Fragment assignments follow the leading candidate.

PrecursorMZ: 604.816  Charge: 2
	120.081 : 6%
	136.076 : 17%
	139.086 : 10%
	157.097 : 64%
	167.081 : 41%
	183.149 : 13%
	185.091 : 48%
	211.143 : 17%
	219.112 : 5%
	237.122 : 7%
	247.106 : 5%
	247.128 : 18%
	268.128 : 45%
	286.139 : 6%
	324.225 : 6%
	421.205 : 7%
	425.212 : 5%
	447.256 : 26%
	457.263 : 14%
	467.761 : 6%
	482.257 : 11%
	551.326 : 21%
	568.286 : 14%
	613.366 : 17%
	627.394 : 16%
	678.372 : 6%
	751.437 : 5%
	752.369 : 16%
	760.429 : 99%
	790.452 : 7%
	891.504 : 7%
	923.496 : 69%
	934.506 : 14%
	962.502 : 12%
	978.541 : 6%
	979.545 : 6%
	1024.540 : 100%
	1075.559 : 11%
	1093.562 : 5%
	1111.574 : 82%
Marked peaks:
y8+: 1024.540
y6+: 760.429
y9+: 1111.574
y7+: 923.496
a2+: 157.097
b2+: 185.091
b3-H2O+: 268.128
b2-H2O+: 167.081
y2+: 247.128
y5+: 613.366
internal PI: 211.143
immonium Y: 136.076
b6+: 752.369
y4+: 457.263
a8+: 934.506
internal TYFR: 568.286
internal PI-CO: 183.149
b8+: 962.502
b3+: 286.139
immonium F: 120.081
internal PIL: 324.225
y9-H2O+: 1093.562
b7++: 425.212
Possible sequences:
  PSTYFRPILD: high, 99%
Mods: none
Chemical formula: C57H85N13O16
Monoisotopic mass: 1207.6237 Da
Explained intensity: 82%
Protein's organism: Homo sapiens
Residues whose order the peaks leave open: L9-D10

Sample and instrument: Species of origin: Homo sapiens. Dissociation method: HCD.